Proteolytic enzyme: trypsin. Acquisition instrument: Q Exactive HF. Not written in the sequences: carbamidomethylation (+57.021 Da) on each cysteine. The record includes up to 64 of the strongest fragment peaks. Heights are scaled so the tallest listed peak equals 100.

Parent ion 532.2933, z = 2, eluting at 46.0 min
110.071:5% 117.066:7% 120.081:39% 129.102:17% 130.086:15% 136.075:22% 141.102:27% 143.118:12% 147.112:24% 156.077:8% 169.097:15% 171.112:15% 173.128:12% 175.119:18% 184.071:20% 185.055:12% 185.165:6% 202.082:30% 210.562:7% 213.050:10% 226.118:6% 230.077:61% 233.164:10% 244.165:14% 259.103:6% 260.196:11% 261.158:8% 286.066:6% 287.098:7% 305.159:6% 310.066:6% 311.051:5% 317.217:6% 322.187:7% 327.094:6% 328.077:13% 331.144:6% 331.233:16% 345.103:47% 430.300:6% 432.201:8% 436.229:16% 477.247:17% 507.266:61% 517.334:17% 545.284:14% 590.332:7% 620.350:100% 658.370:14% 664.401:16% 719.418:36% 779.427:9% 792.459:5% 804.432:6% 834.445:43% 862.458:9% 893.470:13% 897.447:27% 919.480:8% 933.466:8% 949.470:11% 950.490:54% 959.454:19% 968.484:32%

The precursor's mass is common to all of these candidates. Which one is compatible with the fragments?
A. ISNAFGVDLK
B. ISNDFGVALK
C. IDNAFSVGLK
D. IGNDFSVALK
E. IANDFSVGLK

D
Counting the matched b and y ions gives 3 for A, 6 for B, 4 for C, 10 for D and 4 for E.

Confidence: secure
Annotation: 147.112 y1; 260.196 y2; 331.233 y3; 430.300 y4; 517.334 y5; 664.401 y6; 779.427 y7; 893.470 y8; 950.490 y9; 171.112 b2; 129.102 y1-H2O; 130.086 y1-NH3; 933.466 y9-NH3; 143.118 a2; 287.098 int(GND); 120.081 immonium F